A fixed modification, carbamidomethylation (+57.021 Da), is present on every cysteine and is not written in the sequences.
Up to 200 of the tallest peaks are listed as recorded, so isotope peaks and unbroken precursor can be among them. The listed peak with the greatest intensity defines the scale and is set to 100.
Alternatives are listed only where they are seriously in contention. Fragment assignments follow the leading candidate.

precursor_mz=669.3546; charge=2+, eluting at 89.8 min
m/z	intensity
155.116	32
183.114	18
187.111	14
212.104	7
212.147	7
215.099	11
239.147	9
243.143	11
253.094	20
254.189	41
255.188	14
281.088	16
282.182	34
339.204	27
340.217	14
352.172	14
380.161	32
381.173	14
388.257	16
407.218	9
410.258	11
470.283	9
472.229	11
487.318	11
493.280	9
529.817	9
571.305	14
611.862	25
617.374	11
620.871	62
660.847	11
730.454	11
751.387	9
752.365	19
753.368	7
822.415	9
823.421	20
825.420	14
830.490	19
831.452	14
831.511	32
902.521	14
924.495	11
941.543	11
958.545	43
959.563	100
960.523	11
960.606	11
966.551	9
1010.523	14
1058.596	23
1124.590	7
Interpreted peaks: 388.257 y3; 487.318 y4; 830.490 y7; 958.545 y9; 281.088 b2; 380.161 b3; 941.543 y9-NH3; 183.114 b2-H3PO4; 282.182 b3-H3PO4; 339.204 b4-H3PO4; 253.094 a2; 660.847 prec-NH3++
Candidates, best first:
  S(+79.97)IVGATLEVIQK, 98%
Modifications: phosphorylation on S1 | Calculated monoisotopic mass: 1336.7003 Da | Mass error: -4.2 ppm | Share of listed intensity explained: 27% | Bond coverage: 5 of 11 | Neutral mass: 1336.695 Da | Order not fixed by the main ion series: S1-I2, G4-A5, T6-E8, I10-K12

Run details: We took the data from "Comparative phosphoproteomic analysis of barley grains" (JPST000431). Experimental condition: organism: Hordeum vulgare; material: seed embryo; extract: phosphopeptide enrichment (HAMMOC). Proteins were digested with trypsin. Run on TripleTOF 5600.